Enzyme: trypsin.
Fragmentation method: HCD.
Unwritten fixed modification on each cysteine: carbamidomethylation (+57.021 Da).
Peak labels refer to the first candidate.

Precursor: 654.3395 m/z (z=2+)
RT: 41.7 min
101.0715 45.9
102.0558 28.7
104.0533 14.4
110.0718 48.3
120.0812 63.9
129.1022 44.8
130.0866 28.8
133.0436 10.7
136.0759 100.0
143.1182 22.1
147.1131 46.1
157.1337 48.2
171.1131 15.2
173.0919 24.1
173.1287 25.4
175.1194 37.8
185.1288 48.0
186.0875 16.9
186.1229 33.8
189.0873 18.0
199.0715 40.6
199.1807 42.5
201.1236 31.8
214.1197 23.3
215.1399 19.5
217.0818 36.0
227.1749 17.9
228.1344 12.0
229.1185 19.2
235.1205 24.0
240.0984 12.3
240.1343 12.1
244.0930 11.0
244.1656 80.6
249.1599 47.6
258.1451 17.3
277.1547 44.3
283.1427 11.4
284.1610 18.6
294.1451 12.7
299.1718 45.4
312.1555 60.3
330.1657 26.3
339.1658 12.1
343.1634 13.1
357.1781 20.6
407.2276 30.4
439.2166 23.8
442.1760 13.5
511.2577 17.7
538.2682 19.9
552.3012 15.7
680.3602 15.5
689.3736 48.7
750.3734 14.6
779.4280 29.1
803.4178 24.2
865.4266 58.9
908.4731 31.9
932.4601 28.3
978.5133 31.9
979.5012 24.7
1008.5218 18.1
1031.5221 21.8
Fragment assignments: 147.1131 y1 +K, 244.1656 y2 +P, 407.2276 y3 +Y, 538.2682 y4 +M, 865.4266 y8, 978.5133 y9 +I, 217.0818 b2 +ES, 330.1657 b3 +I, 129.1022 y1-H2O, 130.0866 y1-NH3, 339.1658 y6-NH3^2, 199.0715 b2-H2O, 312.1555 b3-H2O, 102.0558 a1, 189.0873 a2, 104.0533 immonium M, 136.0759 immonium Y
ID: ESIIGNGVMYPK (99%)
Modifications: none
Formula: C58H94N14O18S
Theoretical neutral mass: 1306.6591 Da
Error: +4.1 ppm
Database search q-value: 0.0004
Precursor neutral mass: 1306.664 Da
Residues whose order the peaks leave open: E1-S2, G5-V8